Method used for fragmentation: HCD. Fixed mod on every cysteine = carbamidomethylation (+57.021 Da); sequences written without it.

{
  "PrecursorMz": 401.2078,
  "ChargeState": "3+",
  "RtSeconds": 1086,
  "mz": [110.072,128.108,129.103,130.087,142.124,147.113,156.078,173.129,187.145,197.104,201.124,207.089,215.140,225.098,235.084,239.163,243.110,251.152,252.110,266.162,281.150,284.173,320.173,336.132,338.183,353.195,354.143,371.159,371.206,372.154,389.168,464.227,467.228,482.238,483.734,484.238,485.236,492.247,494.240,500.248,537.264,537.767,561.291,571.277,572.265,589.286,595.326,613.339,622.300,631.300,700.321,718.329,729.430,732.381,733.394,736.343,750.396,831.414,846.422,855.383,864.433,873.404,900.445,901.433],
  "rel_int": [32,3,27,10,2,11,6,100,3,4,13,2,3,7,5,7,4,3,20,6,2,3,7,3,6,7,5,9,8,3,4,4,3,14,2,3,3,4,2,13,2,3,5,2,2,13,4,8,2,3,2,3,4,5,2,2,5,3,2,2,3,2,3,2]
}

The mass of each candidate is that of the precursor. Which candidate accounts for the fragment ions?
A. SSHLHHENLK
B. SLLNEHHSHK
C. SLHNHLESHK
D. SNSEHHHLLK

C.

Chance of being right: 99%
Ions assigned: [(110.072, "Imm-H"), (129.103, "y1-H2O"), (130.087, "y1-NH3"), (147.113, "y1"), (173.129, "a2"), (197.104, "int(SH-CO)"), (201.124, "b2"), (207.089, "int(SH-H2O)"), (225.098, "int(SH)"), (251.152, "int(LH)"), (252.110, "int(HN)"), (266.162, "y2-H2O"), (284.173, "y2"), (320.173, "b3-H2O"), (336.132, "int(ESH-H2O)"), (338.183, "b3"), (353.195, "y3-H2O"), (354.143, "int(ESH)"), (371.206, "y3"), (389.168, "int(HNH)"), (467.228, "int(HLES)"), (482.238, "y4-H2O"), (492.247, "y8-H2O^2"), (494.240, "int(NHLE)"), (500.248, "y4"), (561.291, "a5"), (571.277, "b5-H2O"), (572.265, "b5-NH3"), (589.286, "b5"), (595.326, "y5-H2O"), (613.339, "y5"), (732.381, "y6-H2O"), (750.396, "y6"), (831.414, "b7"), (846.422, "y7-H2O"), (864.433, "y7"), (900.445, "b8-H2O")]